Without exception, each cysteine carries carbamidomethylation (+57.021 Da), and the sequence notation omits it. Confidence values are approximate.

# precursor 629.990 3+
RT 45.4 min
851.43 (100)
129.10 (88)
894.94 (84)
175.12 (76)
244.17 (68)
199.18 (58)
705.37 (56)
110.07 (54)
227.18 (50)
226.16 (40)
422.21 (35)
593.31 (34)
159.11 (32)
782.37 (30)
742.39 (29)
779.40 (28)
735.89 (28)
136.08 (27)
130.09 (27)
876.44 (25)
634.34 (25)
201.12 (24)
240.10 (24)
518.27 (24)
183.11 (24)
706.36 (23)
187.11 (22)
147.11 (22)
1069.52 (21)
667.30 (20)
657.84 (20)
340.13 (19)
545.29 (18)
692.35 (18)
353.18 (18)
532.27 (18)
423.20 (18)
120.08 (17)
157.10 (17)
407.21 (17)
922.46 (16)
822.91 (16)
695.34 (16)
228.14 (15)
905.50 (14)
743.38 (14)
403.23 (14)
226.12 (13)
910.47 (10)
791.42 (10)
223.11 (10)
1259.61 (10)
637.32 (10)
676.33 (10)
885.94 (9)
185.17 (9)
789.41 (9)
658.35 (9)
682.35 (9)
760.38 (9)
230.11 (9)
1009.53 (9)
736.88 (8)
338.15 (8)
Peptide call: VSGSSGVEVFMVYNRTR 90%
PTMs: none; Formula: C81H130N24O26S; Intensity explained: 33%; Backbone bonds with an ion: 8 of 16; Protein: Protein-arginine deiminase type-1 (PADI1, Q9ULC6); Species: Homo sapiens; Observed mass: 1886.948 Da; Stretches of unproven order: G6-V7, V9-T16
Peaks accounted for:
- y15²⁺, 851.43
- y16²⁺, 894.94
- y1, 175.12
- y9²⁺, 593.31
- a2, 159.11
- y13²⁺, 779.40
- y12²⁺, 735.89
- immonium Y, 136.08
- b2, 187.11
- y10²⁺, 657.84
- y5-NH3, 692.35
- immonium F, 120.08
- y7-NH3, 922.46
- y14²⁺, 822.91
- b3-H2O, 226.12
- y6-NH3, 791.42
- y16-H2O²⁺, 885.94

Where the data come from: Sample from Homo sapiens. Digested with trypsin. Frag. method: HCD.